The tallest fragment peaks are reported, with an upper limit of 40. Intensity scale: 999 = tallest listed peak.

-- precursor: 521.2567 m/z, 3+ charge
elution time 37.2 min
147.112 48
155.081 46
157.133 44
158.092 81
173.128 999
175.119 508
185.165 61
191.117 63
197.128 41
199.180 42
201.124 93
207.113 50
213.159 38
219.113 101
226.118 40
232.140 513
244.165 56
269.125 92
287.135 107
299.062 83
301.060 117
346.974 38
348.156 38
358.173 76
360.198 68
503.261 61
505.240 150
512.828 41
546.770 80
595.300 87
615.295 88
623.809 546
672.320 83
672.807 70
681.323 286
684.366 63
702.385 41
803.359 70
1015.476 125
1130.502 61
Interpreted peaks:
| m/z | ion |
|---|---|
| 175.119 | y1 |
| 232.140 | y2 |
| 546.770 | y9²⁺ |
| 595.300 | y10²⁺ |
| 623.809 | y11²⁺ |
| 681.323 | y12²⁺ |
| 201.124 | b2 |
| 158.092 | y1-NH3 |
| 672.320 | y5-NH3 |
| 803.359 | y6-NH3 |
| 615.295 | y11-NH3²⁺ |
| 672.807 | y12-NH3²⁺ |
| 173.128 | a2 |
| 155.081 | internal GP |
Rank 1: TVDGPSGKMWRDGR (prob. 99%)
Mods: none | Molecular formula: C65H104N22O21S | Precursor error: +1.0 ppm | Intensity explained: 67% | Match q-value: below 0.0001

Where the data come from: Sample from Equus caballus. Proteins were digested with trypsin. Fragmentation | HCD.